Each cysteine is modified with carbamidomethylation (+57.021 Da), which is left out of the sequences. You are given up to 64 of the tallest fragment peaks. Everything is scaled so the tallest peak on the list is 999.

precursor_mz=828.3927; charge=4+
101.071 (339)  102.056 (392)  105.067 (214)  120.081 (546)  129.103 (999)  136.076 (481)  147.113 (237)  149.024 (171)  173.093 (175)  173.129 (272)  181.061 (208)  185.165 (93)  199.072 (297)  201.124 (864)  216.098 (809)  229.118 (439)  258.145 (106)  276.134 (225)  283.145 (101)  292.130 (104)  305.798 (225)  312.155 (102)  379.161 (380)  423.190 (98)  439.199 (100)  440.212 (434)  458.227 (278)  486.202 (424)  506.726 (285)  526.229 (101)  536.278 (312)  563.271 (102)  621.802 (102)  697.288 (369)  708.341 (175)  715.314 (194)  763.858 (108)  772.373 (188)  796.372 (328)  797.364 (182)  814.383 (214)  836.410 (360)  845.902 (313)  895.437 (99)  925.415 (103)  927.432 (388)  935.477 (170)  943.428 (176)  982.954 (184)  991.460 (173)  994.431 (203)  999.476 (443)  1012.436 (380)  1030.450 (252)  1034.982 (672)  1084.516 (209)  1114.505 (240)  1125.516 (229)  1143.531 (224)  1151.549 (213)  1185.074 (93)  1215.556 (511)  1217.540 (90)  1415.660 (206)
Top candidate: Q[+0.9840]AKEPCVESLVSQYFQTVTDYGKDLM[+15.9949]EK
Match confidence: near certain, 99%
PTMs: deamidation on Q1 and oxidation on M26
Chemical formula: C144H224N34O51S2
Calculated mass: 3309.5421 Da
Precursor mass error: -0.1 ppm
Bond coverage: 19 of 27
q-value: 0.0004
Organism: Homo sapiens
Precursor neutral mass: 3309.542 Da
Order not shown by the fragments: Q1-E4, P5-C6, T17-V18, G22-D24, M26-E27
Marked peaks: 101.07 imm. Q, 102.06 a1, 120.08 imm. F, 129.10 y1-H2O, 136.08 imm. Y, 147.11 y1, 173.09 a2, 173.13 int. SL-CO, 201.12 int. SL, 216.10 int. SQ, 229.12 int. VE, 258.15 y2-H2O, 276.13 int. FQ, 292.13 int. QY, 312.16 b3-NH3, 379.16 int. SQY, 423.19 y3, 439.20 int. QYF, 440.21 b4-H2O, 458.23 b4, 486.20 int. EPCV, 506.73 b9-H2O^2+, 526.23 int. SQYF, 536.28 y4, 563.27 b10-H2O^2+, 621.80 b11^2+, 697.29 b6-H2O, 708.34 y12^2+, 715.31 b6, 763.86 y13-NH3^2+, 772.37 y13^2+, 796.37 b7-H2O, 797.36 b7-NH3, 814.38 b7, 836.41 y7, 845.90 y14^2+, 895.44 y15-CH4SO^2+, 925.42 b8-H2O, 927.43 y15^2+, 935.48 y8-CH4SO, 943.43 b8, 982.95 y16-NH3^2+, 991.46 y16^2+, 999.48 y8, 1012.44 b9-H2O, 1030.45 b9, 1034.98 y17^2+, 1084.52 y18^2+, 1114.51 y9, 1125.52 b10-H2O, 1143.53 b10, 1151.55 y10-CH4SO, 1215.56 y10, 1415.66 y12

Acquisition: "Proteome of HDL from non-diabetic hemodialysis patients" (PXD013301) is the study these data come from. Sampled organism(s): Homo sapiens. The study characterises the protein composition of HDL particles isolated from plasma of non-diabetic hemodialysis patients and compares it with HDL from healthy potential kidney donors. Label-free quantification identifies HDL proteins that are more or less abundant in hemodialysis patients. Recorded for this sample: material: HDL from plasma; clinical group: hemodialysis, non-diabetic. Digest: trypsin. Source instrument: Q Exactive.